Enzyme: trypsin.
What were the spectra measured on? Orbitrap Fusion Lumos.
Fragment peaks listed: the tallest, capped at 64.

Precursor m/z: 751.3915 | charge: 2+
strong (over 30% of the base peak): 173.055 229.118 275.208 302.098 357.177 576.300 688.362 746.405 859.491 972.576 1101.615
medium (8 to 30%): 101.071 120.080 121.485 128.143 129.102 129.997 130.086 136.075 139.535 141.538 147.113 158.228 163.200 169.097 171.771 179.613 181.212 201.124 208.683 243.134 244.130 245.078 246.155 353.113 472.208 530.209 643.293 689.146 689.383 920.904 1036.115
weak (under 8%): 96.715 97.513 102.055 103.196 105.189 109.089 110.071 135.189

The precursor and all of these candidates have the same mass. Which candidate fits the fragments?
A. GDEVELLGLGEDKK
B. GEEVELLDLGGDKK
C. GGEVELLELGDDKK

GDEVELLGLGEDKK, listed as A. Tally of matched b and y ions: 12 for A, 2 for B and 3 for C.

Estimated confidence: 99%
Ion assignments: {"y1": 147.113, "y2": 275.208, "y5": 576.300, "y6": 689.383, "y7": 746.405, "y8": 859.491, "y9": 972.576, "y10": 1101.615, "b2": 173.055, "b3": 302.098, "b5": 530.209, "b6": 643.293, "y1-H2O": 129.102, "y1-NH3": 130.086, "internal EV-CO": 201.124, "internal EV": 229.118, "internal EL": 243.134, "internal DK": 244.130, "internal DE": 245.078, "internal GLGE": 357.177, "imm(E)": 102.055}